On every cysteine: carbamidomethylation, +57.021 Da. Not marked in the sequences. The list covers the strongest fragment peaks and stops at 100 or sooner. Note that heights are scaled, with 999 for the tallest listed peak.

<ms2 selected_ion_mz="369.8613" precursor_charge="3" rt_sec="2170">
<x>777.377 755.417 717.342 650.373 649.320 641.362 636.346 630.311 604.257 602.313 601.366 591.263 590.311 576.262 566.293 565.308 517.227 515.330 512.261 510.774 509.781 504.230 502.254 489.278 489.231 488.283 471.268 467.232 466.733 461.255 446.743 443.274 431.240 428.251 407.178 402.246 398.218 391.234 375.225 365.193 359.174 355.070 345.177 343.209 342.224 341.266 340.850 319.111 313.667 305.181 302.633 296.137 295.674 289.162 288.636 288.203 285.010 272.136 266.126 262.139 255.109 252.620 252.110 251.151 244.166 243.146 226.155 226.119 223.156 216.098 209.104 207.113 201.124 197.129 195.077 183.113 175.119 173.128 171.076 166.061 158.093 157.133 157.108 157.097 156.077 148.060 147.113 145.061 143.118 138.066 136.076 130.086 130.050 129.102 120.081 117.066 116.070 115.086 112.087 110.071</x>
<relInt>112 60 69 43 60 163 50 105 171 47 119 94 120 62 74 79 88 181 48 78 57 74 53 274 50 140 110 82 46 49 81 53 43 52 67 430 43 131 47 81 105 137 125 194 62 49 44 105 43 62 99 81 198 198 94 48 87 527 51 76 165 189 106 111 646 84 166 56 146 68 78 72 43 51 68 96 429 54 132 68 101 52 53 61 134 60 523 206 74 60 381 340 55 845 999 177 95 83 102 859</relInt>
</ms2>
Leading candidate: SGAHNHLFPK [confident, 99%]
Molecular formula: C50H74N16O13
Monoisotopic mass: 1106.5621 Da
Error: -0.1 ppm
Backbone bonds with an ion: 8 of 9
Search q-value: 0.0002
Precursor neutral mass: 1106.562 Da
Assignments: 120.081 -> imm. F; 110.071 -> imm. H; 129.102 -> y1-18; 244.166 -> y2; 147.113 -> y1; 130.086 -> y1-17; 145.061 -> b2; 117.066 -> a2; 604.257 -> b6; 226.155 -> y2-18; 391.234 -> y3; 359.174 -> b7(2+); 302.633 -> b6(2+); 365.193 -> int. NHL; 446.743 -> y7(2+); 510.774 -> y9(2+); 717.342 -> b7; 216.098 -> b3; 576.262 -> a6; 755.417 -> y6; 502.254 -> y9-17(2+); 266.126 -> int. GAH; 512.261 -> int. NHLF; 340.850 -> y9(3+); 398.218 -> int. HLF

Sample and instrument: The proteins had been digested by trypsin. Acquired on Orbitrap Exploris 480 with HCD.